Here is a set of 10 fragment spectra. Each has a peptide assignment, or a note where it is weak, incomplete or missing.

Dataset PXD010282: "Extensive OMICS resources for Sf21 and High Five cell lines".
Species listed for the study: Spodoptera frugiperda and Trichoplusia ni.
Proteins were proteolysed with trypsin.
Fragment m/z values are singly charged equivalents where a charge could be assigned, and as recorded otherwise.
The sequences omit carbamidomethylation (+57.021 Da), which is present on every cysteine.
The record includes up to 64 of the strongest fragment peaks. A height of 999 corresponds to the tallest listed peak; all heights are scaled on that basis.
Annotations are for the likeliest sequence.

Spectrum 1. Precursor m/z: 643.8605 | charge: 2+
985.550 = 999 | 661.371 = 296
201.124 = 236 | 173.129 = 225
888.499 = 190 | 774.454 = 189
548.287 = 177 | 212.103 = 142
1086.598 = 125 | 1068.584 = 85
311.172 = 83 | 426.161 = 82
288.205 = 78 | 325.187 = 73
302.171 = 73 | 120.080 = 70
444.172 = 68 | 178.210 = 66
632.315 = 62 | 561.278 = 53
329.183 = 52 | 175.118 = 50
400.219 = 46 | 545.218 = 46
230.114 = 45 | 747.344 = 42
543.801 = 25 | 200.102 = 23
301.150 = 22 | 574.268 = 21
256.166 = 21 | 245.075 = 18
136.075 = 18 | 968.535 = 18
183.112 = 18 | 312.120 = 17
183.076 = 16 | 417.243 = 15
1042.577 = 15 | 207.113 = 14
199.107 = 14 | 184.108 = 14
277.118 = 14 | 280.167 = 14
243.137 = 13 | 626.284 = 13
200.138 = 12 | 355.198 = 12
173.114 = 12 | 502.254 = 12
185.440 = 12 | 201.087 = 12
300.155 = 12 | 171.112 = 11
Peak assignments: no assignments
Candidate peptides: unidentified

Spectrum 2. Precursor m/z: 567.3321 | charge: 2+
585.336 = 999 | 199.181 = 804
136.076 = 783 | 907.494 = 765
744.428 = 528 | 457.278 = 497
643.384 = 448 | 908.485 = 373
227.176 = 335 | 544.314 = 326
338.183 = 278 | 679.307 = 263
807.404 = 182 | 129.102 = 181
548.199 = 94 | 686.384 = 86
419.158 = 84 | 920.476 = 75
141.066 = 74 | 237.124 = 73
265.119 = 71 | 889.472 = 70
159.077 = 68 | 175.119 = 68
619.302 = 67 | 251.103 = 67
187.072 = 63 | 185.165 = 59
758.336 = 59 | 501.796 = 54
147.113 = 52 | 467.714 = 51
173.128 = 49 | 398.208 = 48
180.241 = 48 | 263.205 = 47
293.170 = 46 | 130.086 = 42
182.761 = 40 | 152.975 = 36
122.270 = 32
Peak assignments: 147.113 y1 +K, 457.278 y4 +PNV, 544.314 y5 +S, 643.384 y6 +V, 744.428 y7 +T, 907.494 y8 +Y, 227.176 b2 +LL, 129.102 y1-H2O, 130.086 y1-NH3, 889.472 y8-H2O, 199.181 a2, 237.124 int(YT-CO), 265.119 int(YT), 398.208 int(VSPN), 136.076 imm(Y)
Candidate peptides:
1. LLYTVSPNVK (very high, 98%)
Mods: none | Precursor error: +0.4 ppm | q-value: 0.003 | Protein match: Probable ATP-dependent RNA helicase spindle-E (LOC113498636, A0A7E5W1P0) | Position in protein: 271-280 | Stretches of unproven order: P7-V9

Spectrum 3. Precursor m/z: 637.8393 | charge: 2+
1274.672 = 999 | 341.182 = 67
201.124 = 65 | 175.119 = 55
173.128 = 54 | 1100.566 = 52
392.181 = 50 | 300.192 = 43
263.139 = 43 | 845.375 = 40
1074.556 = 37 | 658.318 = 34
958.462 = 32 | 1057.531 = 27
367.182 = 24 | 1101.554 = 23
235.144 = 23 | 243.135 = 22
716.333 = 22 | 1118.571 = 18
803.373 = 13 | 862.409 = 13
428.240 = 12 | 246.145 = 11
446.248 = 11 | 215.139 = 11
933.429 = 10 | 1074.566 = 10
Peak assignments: 175.119 y1 +R, 446.248 y3 +RD, 367.182 y6^2+ +TAD, 862.409 y7 +E, 1074.556 y9 +VL, 201.124 b2 +SI, 300.192 b3 +V, 1100.566 b10, 428.240 y3-H2O, 716.333 y6-NH3, 845.375 y7-NH3, 958.462 y8-NH3, 1057.531 y9-NH3, 173.128 a2, 1274.672 prec
Candidate peptides:
1. SIVLETADRDR (very high, 98%)
Mods: none | Precursor error: +1.1 ppm | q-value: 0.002 | Protein match: Uncharacterized protein LOC113498509 isoform X2 (LOC113498509, A0A7E5W149) | Position in protein: 135-145 | Stretches of unproven order: S1-I2, T6-D8, R9-D10

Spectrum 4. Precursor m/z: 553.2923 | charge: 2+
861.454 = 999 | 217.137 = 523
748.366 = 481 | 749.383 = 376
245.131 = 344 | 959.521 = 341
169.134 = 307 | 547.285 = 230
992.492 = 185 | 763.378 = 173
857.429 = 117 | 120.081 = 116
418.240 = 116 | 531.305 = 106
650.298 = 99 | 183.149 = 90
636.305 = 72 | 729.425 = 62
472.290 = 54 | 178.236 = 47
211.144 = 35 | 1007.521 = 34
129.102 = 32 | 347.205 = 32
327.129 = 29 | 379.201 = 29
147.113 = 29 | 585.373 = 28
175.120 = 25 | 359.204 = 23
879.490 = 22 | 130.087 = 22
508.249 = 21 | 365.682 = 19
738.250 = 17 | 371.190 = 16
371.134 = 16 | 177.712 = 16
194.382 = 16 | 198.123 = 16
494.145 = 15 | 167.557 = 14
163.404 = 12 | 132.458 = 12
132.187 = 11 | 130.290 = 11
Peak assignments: no assignments
Candidate peptides: no reliable match

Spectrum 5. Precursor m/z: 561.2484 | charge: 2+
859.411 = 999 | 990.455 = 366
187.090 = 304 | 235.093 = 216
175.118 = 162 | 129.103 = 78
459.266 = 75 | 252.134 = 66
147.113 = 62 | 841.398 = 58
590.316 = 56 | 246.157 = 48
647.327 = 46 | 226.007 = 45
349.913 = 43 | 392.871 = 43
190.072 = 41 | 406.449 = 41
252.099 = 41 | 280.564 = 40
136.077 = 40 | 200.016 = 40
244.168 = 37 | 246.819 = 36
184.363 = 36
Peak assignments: no assignments
Candidate peptides: no reliable match

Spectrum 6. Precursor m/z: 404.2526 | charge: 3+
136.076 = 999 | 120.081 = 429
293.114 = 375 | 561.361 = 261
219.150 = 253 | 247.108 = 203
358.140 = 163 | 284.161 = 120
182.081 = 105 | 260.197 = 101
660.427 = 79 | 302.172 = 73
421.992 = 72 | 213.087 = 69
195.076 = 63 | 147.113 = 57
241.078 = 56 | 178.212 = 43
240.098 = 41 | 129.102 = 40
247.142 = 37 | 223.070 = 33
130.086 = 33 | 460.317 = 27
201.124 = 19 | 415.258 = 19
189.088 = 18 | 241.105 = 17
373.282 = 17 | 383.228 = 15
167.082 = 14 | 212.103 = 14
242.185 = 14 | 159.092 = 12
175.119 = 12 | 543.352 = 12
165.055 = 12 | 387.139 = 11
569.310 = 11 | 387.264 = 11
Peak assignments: no assignments
Candidate peptides: unassigned

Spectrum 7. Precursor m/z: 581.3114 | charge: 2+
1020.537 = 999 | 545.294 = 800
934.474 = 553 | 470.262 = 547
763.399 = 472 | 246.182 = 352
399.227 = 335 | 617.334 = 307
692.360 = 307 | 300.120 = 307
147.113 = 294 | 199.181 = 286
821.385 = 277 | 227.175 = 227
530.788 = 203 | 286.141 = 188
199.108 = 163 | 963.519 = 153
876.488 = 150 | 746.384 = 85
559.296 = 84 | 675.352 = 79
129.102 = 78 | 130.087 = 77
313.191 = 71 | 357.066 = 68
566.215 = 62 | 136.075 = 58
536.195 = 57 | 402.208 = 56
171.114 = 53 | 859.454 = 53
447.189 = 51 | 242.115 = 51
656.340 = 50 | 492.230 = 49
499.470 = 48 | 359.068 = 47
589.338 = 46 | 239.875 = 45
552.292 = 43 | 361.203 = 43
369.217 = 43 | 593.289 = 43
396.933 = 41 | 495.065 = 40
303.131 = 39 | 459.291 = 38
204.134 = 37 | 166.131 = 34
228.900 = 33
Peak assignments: no assignments
Candidate peptides: not identified

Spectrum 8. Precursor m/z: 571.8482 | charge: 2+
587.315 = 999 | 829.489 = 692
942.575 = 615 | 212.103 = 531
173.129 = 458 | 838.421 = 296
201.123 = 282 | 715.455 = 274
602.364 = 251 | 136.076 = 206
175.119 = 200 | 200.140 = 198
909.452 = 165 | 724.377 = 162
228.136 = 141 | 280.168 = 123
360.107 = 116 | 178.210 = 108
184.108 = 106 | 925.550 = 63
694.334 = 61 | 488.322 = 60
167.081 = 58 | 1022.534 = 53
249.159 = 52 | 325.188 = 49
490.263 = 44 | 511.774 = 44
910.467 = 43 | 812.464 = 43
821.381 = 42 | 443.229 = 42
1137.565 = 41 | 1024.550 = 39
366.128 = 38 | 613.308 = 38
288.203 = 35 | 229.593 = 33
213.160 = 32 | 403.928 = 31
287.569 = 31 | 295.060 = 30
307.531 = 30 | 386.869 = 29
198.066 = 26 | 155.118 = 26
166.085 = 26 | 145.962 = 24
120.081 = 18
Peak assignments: 175.119 y1 +R, 288.203 y2 +I, 488.322 y4 +SL, 602.364 y5 +N, 715.455 y6 +L, 829.489 y7 +N, 942.575 y8 +L, 201.123 b2 +SL, 812.464 y7-NH3, 925.550 y8-NH3, 173.129 a2, 200.140 int(LN-CO), 228.136 int(LN)
Candidate peptides:
1. SLLNLNSLIR (very high, 99%)
Mods: none | Precursor error: -0.1 ppm | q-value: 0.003 | Protein match: Cell division cycle protein 20 homolog (LOC113498018, A0A7E5VZI4) | Position in protein: 531-540 | Stretches of unproven order: S1-L2, S7-L8

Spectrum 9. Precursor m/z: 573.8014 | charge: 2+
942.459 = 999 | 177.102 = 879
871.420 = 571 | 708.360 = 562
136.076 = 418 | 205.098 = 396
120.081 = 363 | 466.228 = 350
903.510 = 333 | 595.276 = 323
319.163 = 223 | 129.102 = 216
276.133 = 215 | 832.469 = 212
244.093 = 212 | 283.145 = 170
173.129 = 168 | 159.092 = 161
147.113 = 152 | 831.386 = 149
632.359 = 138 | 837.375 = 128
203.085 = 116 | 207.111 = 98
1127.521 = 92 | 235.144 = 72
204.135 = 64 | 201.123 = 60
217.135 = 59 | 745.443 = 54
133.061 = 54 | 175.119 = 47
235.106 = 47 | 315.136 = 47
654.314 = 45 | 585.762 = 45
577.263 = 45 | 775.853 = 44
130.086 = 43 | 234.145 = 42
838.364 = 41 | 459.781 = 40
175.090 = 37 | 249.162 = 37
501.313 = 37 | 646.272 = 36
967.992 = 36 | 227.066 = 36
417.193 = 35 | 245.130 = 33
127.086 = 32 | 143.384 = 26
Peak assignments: 175.119 y1 +R, 501.313 y4 +NVL, 632.359 y5 +M, 745.443 y6 +L, 832.469 y7 +S, 903.510 y8 +A, 244.093 b2 +DQ, 315.136 b3 +A, 227.066 b2-NH3
Candidate peptides:
1. DQASLMNVLR (high, 85%)
Mods: none | Precursor error: +1.7 ppm | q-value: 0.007 | Protein match: Uncharacterized protein LOC113505490 (LOC113505490, A0A7E5WV35) | Position in protein: 635-644 | Stretches of unproven order: D1-Q2, N7-L9

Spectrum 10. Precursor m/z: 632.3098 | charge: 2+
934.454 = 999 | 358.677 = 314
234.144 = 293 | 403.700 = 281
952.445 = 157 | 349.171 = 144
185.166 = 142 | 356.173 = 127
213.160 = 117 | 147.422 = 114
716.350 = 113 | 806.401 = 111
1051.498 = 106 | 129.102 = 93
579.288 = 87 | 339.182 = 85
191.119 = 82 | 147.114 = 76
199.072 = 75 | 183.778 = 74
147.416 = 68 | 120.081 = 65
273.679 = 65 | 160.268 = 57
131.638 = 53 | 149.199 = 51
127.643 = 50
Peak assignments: no assignments
Candidate peptides: none found